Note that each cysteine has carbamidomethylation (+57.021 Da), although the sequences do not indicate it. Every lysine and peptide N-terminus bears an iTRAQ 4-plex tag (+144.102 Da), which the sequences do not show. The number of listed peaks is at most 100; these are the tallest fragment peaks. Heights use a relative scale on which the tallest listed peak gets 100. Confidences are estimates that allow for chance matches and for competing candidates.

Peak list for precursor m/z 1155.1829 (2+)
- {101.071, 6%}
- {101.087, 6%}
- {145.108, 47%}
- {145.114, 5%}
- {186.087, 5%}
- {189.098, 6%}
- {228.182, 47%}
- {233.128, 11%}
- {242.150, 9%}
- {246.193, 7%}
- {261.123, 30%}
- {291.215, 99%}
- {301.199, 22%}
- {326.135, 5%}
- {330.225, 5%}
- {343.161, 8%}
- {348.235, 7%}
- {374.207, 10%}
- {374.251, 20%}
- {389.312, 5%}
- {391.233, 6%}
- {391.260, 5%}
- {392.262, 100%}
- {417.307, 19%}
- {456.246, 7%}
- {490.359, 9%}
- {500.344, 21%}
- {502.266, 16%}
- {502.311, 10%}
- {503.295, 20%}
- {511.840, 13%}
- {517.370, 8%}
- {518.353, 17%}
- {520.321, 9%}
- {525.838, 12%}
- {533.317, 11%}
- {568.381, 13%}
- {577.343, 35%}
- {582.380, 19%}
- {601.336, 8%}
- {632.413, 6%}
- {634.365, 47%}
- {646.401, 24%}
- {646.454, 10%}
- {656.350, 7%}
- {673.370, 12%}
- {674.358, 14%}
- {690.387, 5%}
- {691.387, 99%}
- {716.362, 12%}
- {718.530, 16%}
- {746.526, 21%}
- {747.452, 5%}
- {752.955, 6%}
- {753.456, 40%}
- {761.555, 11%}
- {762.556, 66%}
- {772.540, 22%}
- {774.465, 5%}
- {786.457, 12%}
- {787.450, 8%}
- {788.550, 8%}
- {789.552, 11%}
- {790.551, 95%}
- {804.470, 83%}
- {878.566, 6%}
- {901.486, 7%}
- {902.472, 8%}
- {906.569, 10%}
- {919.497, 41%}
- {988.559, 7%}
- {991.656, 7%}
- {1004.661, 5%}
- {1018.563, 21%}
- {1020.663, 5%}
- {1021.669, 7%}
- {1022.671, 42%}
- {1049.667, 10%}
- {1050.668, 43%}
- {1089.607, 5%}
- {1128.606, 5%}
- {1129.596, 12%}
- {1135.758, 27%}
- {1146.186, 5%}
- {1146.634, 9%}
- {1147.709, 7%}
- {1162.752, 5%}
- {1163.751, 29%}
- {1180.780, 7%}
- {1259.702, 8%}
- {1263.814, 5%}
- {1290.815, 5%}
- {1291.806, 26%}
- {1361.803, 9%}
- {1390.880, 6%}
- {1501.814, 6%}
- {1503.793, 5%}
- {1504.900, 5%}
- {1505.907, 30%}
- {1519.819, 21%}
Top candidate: KTKPYIQVDIGGGQTK [99%]
PTMs: only the fixed ones
Calculated monoisotopic mass: 2308.3602 Da
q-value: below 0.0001
Organism: Mus musculus
Precursor neutral mass: 2308.351 Da
Stretches of unproven order: P4-Y5
Fragment matches: imm Q = 101.071; intact tag = 145.108; int(GQ) = 186.087; int(PY-CO) = 233.128; int(IQ) = 242.150; int(PY) = 261.123; y1 = 291.215; int(QVD) = 343.161; int(PYI) = 374.207; y2-H2O = 374.251; a1 = 389.312; y2 = 392.262; b1 = 417.307; int(IQVD) = 456.246; a2 = 490.359; b2-H2O = 500.344; int(PYIQ) = 502.266; y3-H2O = 502.311; y3-NH3 = 503.295; b2 = 518.353; y3 = 520.321; int(KPY) = 533.317; y4 = 577.343; int(PYIQV) = 601.336; y5 = 634.365; int(KPYI) = 646.401; y6-H2O = 673.370; y6-NH3 = 674.358; y6 = 691.387; int(PYIQVD) = 716.362; b9++ = 753.456; a3 = 762.556; b3-H2O = 772.540; y7-H2O = 786.457; y7-NH3 = 787.450; b3 = 790.551; y7 = 804.470; y8-H2O = 901.486; y8-NH3 = 902.472; y8 = 919.497; y9 = 1018.563; a5 = 1022.671; b5 = 1050.668; y10-H2O = 1128.606; y10-NH3 = 1129.596; a6 = 1135.758; precursor-H2O++ = 1146.186; y10 = 1146.634; b6 = 1163.751; y11 = 1259.702; a7 = 1263.814; b7 = 1291.806; b8 = 1390.880; y13-H2O = 1501.814; b9 = 1505.907; y13 = 1519.819

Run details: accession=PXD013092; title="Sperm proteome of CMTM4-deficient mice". Derived from Mus musculus. Recorded for this sample: material: sperm; itraq mix: Cmtm4 knockout and wild type. The peptides come from proteins digested with trypsin. Mass spectrometer: Q Exactive.